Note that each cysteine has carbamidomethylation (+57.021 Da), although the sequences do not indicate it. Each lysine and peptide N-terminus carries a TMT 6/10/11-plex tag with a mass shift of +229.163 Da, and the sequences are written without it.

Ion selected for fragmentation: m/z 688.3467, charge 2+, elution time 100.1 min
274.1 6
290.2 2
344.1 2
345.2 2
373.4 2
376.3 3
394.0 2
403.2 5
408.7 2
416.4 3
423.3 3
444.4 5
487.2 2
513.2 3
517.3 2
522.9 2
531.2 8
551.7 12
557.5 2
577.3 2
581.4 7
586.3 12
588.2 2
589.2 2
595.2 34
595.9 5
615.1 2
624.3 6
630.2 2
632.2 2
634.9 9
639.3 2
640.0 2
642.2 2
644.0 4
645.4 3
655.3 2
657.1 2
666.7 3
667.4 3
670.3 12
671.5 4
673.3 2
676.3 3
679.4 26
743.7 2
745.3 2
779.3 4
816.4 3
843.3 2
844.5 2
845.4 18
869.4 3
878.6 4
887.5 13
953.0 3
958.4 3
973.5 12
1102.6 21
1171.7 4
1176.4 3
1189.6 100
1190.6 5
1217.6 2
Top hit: GTEQSLQESPA
P(correct): 99%
Modifications: only the fixed ones | Calculated monoisotopic mass: 1374.6830 Da | Precursor mass error: -3.0 ppm | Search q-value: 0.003 | Neutral mass: 1374.679 Da | Residues whose order the peaks leave open: G1-E3, S5-L6, P10-A11
Annotation:
  274.1 y3
  403.2 y4
  531.2 y5
  517.3 b3
  645.4 b4
  845.4 b6
  973.5 b7
  1102.6 b8
  1189.6 b9
  513.2 y5-H2O
  1171.7 b9-H2O
  679.4 prec-H2O^2+
  1190.6 b9 iso1

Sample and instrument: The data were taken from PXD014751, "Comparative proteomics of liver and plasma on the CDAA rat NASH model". Sample source (organism): Rattus norvegicus. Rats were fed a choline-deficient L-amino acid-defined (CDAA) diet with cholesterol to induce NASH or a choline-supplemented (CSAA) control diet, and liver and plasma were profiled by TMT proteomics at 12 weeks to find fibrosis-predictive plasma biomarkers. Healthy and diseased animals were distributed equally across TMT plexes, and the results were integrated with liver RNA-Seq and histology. Experimental condition: strain: Han Wistar (RjHan:WI); time: 12 weeks on diet; diet: CDAA and CSAA animals mixed in one TMT plex. Enzyme used for proteolysis: trypsin. Which instrument and fragmentation? Orbitrap Fusion Lumos and CID. Fragment masses are of low resolution, good to about 0.5 m/z.